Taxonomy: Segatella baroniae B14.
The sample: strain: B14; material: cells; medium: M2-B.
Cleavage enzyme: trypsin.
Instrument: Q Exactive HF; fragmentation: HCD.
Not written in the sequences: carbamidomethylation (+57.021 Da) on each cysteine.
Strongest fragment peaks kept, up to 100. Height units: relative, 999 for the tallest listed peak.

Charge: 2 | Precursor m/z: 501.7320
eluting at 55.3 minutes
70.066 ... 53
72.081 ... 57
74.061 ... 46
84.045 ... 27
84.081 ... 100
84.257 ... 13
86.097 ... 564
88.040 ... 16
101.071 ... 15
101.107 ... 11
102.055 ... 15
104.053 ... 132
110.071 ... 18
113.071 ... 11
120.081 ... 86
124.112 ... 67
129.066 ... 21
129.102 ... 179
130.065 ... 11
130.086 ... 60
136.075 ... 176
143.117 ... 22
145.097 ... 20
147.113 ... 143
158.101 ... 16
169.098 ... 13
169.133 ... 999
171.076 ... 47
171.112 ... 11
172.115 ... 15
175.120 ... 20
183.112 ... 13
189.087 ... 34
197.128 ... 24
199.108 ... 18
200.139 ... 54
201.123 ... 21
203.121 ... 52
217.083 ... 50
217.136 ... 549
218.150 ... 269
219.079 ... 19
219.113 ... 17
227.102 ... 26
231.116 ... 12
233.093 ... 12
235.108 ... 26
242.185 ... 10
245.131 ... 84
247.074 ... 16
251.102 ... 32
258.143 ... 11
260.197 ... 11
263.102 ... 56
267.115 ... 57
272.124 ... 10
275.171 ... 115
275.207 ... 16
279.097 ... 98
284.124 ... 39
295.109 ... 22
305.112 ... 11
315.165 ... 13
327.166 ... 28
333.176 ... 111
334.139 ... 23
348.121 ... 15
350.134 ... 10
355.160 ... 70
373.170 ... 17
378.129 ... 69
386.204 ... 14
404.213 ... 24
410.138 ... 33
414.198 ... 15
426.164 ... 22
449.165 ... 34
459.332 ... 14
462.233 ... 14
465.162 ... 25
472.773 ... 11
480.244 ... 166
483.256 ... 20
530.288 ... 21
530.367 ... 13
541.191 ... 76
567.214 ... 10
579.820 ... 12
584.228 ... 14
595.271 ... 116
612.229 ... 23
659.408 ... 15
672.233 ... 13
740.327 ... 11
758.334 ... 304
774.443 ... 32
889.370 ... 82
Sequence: LMYDFDAK
ID confidence: near certain
Mods: none | Mass error: -3.4 ppm | Neutral mass: 1001.449 Da
Ion assignments:
y1 147.113
y2 218.150
y3 333.176
y4 480.244
y5 595.271
y6 758.334
y7 889.370
b2 245.131
y1-H2O 129.102
y1-NH3 130.086
y2-H2O 200.139
y2-NH3 201.123
y3-H2O 315.165
y4-H2O 462.233
y6-H2O 740.327
a2 217.136
internal-DF-CO 235.108
internal-YD-CO 251.102
internal-DF 263.102
internal-MY-CO 267.115
internal-YD 279.097
internal-MY 295.109
internal-FDA 334.139
internal-DFD 378.129
internal-MYD 410.138
internal-YDF 426.164
internal-DFDA 449.165
internal-YDFD 541.191
Imm-K-NH3 84.081
Imm-L/I 86.097
Imm-D 88.040
Imm-K 101.107
Imm-M 104.053
Imm-F 120.081
Imm-Y 136.075
Probable co-eluting peptide: TDMVDGLDEAALKK, 3+, precursor 502.59. Ions: b2 217.083, y2 275.207, b3 348.121, y4 459.332, y5 530.367, y6 659.408